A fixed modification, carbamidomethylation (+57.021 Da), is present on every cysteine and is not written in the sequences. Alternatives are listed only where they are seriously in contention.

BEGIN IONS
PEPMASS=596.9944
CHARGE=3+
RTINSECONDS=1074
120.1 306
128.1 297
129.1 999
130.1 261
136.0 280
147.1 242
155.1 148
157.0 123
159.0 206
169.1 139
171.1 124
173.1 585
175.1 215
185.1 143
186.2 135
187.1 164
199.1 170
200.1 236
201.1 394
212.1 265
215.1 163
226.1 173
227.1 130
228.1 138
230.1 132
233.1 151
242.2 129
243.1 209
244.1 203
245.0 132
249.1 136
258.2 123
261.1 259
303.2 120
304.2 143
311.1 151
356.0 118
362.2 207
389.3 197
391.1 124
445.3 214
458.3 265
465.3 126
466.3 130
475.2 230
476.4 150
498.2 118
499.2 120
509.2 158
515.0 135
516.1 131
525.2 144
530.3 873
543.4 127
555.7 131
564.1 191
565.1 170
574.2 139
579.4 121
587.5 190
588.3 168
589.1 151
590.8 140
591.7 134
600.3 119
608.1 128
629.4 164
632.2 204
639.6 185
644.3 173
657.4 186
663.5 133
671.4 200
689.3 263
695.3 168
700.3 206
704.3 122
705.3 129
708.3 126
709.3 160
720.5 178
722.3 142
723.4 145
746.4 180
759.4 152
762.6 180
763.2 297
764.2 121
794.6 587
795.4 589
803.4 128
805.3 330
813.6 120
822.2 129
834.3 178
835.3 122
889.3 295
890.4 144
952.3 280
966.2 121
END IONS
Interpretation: VTPNVM(ox)GGKPAFVITNK, confident
Modified residues: oxidation on M6
Calculated mass: 1787.9604 Da
Mass error: +0.5 ppm
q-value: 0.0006
From protein: Host cell factor (Hcf, Q9V4C8)
Taxon: Drosophila melanogaster
Order taken from the database: V1-T2, V5-K9, A11-F12
Peak annotations: y1-H2O at 129.1; y15+++ at 530.3; y15++ at 794.6; a2 at 173.1; b2 at 201.1; imm F at 120.1; y8 at 889.3; y13++ at 689.3; y2 at 261.1; y1 at 147.1; y4 at 475.2; y8++ at 445.3; y3 at 362.2; y14++ at 746.4; y8 isotope at 890.4; y5 at 574.2; b10++ at 499.2

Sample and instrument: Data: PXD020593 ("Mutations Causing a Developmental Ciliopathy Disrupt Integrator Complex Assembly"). The study's record names Drosophila melanogaster and Homo sapiens. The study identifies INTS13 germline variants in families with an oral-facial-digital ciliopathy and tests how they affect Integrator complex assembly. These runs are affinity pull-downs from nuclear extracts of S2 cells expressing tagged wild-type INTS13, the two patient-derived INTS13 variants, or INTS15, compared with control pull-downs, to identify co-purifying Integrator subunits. The proteins had been digested by trypsin. Which instrument? Orbitrap Fusion. The fragment scans are low resolution (about ±0.5 m/z).